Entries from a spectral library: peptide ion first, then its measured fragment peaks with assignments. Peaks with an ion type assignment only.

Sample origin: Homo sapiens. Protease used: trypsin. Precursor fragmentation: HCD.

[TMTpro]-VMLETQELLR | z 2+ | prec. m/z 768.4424
158.092/0.18 [y1-NH3+]
175.118/1.00 [y1+]
271.176/0.14 [y2-NH3+]
288.203/0.13 [y2+]
305.215/0.42 [whole tag]
341.144/0.10 [internal-ETQ-H2O]
359.154/0.12 [internal-ETQ]
376.288/0.34 [a1+]
401.286/0.36 [y3+]
404.283/0.54 [b1+]
535.322/0.38 [b2+]
648.406/0.33 [b3+]
759.434/0.67 [y6+]
777.449/0.56 [b4+]
878.496/0.18 [b5+]
888.475/0.14 [y7+]
1001.558/0.21 [y8+]
1006.554/0.12 [b6+]
1132.598/0.64 [y9+]
1135.597/0.26 [b7+]
1231.665/0.14 [b8-NH3+]
Confidence in the match: 99%

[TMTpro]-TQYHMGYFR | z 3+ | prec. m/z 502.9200
110.071/1.00 [imm. H]
112.087/0.02 [imm. R-NH3]
120.080/0.12 [imm. F]
136.075/0.43 [imm. Y]
158.092/0.06 [y1-NH3+]
175.118/0.17 [y1+]
193.096/0.02 [internal-GY-CO]
221.091/0.02 [internal-GY]
241.111/0.02 [internal-HM-CO]
269.106/0.04 [internal-HM]
273.134/0.02 [internal-YH-CO]
301.129/0.03 [internal-YH]
305.160/0.10 [y2-NH3+]
305.214/0.03 [whole tag]
322.187/0.03 [y2+]
352.132/0.05 [internal-MGY]
378.267/0.02 [a1+]
405.688/0.06 [y6++]
406.262/0.15 [b1+]
417.725/0.04 [b4++]
468.222/0.02 [y3-NH3+]
485.249/0.03 [y3+]
489.189/0.02 [internal-YHMG]
506.326/0.05 [a2+]
511.756/0.03 [b6++]
516.310/0.05 [b2-H2O+]
525.243/0.03 [y4-NH3+]
534.320/0.34 [b2+]
542.271/0.29 [y4+]
656.284/0.03 [y5-NH3+]
669.388/0.14 [a3+]
673.310/0.46 [y5+]
697.383/0.25 [b3+]
793.343/0.03 [y6-NH3+]
810.368/0.18 [y6+]
973.431/0.08 [y7+]
1084.467/0.02 [y8-NH3+]
1101.489/0.04 [y8+]
Confidence in the match: 99%

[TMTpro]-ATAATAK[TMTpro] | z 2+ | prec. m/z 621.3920
305.215/0.66 [whole tag]
376.255/0.91 [b1+]
451.323/1.00 [y1+]
477.303/0.42 [b2+]
522.361/0.52 [y2+]
548.337/0.37 [b3+]
612.377/0.23 [prec-H2O++]
619.378/0.80 [b4+]
623.406/0.55 [y3+]
694.444/0.39 [y4+]
720.422/0.38 [b5+]
765.483/0.33 [y5+]
791.460/0.66 [b6+]
866.527/0.35 [y6+]
Confidence in the match: 99%

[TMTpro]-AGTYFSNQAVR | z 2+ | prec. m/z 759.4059
120.081/0.36 [imm. F]
136.076/0.16 [imm. Y]
158.092/0.17 [y1-NH3+]
175.119/1.00 [y1+]
257.161/0.12 [y2-NH3+]
274.187/0.10 [y2+]
305.216/0.26 [whole tag]
330.142/0.09 [internal-SNQ]
345.224/0.14 [y3+]
348.258/0.19 [a1+]
376.252/0.36 [b1+]
401.176/0.07 [internal-SNQA]
433.275/0.12 [b2+]
473.282/0.11 [y4+]
534.322/0.24 [b3+]
570.299/0.17 [y5-NH3+]
669.390/0.12 [a4+]
674.360/0.15 [y6+]
697.385/0.65 [b4+]
750.401/0.08 [prec-H2O++]
816.458/0.07 [a5+]
821.425/0.20 [y7+]
844.453/0.33 [b5+]
913.476/0.08 [b6-H2O+]
931.487/0.18 [b6+]
984.490/0.25 [y8+]
1045.526/0.14 [b7+]
1085.541/0.11 [y9+]
1142.558/0.55 [y10+]
1173.586/0.13 [b8+]
Confidence in the match: 99%

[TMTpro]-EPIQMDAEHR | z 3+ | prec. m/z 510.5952
110.071/0.53 [imm. H]
112.087/0.09 [imm. R-NH3]
158.092/0.07 [y1-NH3+]
175.119/0.58 [y1+]
305.215/0.18 [whole tag]
312.178/0.22 [y2+]
434.258/1.00 [b1+]
512.254/0.16 [y4+]
531.311/0.29 [b2+]
616.402/0.11 [a3+]
627.282/0.16 [y5+]
644.396/0.21 [b3+]
758.323/0.15 [y6+]
869.354/0.13 [y7-NH3+]
886.383/0.08 [y7+]
Confidence in the match: 99%